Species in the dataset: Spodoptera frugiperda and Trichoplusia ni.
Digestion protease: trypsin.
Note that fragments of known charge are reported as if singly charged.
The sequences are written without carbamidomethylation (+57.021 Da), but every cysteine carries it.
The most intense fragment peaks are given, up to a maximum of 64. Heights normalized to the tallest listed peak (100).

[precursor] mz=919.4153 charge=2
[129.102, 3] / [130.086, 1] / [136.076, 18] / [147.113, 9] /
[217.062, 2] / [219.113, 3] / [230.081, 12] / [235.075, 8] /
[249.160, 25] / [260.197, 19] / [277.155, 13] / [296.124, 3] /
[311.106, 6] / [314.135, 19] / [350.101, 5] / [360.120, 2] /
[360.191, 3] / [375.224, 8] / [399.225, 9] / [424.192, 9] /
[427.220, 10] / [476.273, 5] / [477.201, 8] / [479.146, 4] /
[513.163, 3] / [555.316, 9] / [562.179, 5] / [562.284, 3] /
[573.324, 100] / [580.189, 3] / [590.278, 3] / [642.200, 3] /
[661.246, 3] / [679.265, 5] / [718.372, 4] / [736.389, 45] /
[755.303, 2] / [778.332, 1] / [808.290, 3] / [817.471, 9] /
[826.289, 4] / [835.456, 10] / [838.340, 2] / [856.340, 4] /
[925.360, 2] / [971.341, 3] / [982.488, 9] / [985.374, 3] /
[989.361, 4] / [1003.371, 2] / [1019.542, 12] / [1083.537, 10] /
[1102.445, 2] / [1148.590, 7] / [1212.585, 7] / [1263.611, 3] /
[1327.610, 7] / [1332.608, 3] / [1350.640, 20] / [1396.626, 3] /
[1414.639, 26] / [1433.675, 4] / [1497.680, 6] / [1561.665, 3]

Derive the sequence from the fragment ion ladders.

The neutral mass is 1836.816 Da for the 2+ precursor at m/z 919.4153.

The y ions, taken from the C-terminus, build up from water plus a proton (19.018):
y1 147.113: +128.095 = K
y2 260.197: +113.084 = L/I
y3 375.224: +115.027 = D
y4 476.273: +101.049 = T
y5 573.324: +97.051 = P
y6 736.389: +163.065 = Y
y7 835.456: +99.067 = V
y8 982.488: +147.032 = M(+15.99)
y9 1083.537: +101.049 = T
y10 1212.585: +129.048 = E
y11 1327.610: +115.025 = D
y12 1414.639: +87.029 = S
y13 1561.665: +147.026 = M(+15.99)
Beyond the last y ion, up to the whole peptide (MH+): 276.16 = a gap that may be L/I + Y (this step gives no order)

b ions: N-terminus first, starting mass one proton (1.007):
b2 277.155: +276.148 = a gap that may be L/I + Y (this step gives no order)
b3 424.192: +147.037 = M(+15.99)
b 856.340: +432.148 = an unread stretch
b 1003.371: +147.031 = M(+15.99)
b 1102.445: +99.074 = V

These steps get as far as {276.148}M[+15.9949]SDETM[+15.9949]VYPTDLK, leaving the gaps open. L stands for leucine or isoleucine, which have the same mass.

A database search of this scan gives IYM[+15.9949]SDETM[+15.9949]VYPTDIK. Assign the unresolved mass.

IY accounts for the 276.148 gap (calc. 276.147).
Whole peptide: calculated 1836.816 Da, measured 1836.816.

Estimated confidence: 0.99
Ion assignments: 147.113 [y1]; 260.197 [y2]; 375.224 [y3]; 476.273 [y4]; 573.324 [y5]; 736.389 [y6]; 835.456 [y7]; 982.488 [y8]; 1083.537 [y9]; 1212.585 [y10]; 1327.610 [y11]; 1414.639 [y12]; 1561.665 [y13]; 277.155 [b2]; 424.192 [b3]; 856.340 [b7]; 1003.371 [b8]; 1102.445 [b9]; 129.102 [y1-H2O]; 130.086 [y1-NH3]; 555.316 [y5-H2O]; 718.372 [y6-H2O]; 1019.542 [y9-CH4SO]; 1148.590 [y10-CH4SO]; 1263.611 [y11-CH4SO]; 1350.640 [y12-CH4SO]; 1396.626 [y12-H2O]; 1497.680 [y13-CH4SO]; 360.191 [b3-CH4SO]; 985.374 [b8-H2O]; 249.160 [a2]; 235.075 [int(M[+15.9949]S)]; 296.124 [int(PTD-H2O)]; 311.106 [int(YM[+15.9949])]; 314.135 [int(PTD)]; 350.101 [int(M[+15.9949]SD)]; 427.220 [int(PTDI)]; 477.201 [int(ETM[+15.9949]V)]; 479.146 [int(M[+15.9949]SDE)]; 513.163 [int(YM[+15.9949]SD)]; 136.076 [Imm-Y]